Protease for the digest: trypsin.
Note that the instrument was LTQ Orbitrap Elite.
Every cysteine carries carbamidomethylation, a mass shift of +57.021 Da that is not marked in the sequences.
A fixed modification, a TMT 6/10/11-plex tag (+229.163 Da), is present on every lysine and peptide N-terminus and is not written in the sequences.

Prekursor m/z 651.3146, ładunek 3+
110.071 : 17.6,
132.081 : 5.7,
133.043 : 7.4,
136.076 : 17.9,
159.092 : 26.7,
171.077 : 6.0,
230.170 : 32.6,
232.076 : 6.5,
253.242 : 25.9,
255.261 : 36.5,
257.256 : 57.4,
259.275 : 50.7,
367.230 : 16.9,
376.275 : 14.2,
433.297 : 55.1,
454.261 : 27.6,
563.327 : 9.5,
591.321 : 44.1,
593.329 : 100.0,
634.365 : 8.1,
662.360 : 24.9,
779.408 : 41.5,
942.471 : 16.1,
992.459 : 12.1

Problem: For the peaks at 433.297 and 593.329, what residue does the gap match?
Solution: A gap of 160.032 fits cysteine (C) with carbamidomethylation, residue mass 160.031.

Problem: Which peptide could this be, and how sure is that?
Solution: HSHACTSYWCGK
Match probability: 99%

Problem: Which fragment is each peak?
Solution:
immonium H	110.071
immonium C(cam)	133.043
immonium Y	136.076
immonium W	159.092
whole tag	230.170
internal AC	232.076
b1	367.230
y1	376.275
y2	433.297
b2	454.261
a3	563.327
b3	591.321
y3	593.329
a4	634.365
b4	662.360
y4	779.408
y5	942.471
b7-H2O	992.459

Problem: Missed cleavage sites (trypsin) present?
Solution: Missed cleavages: none.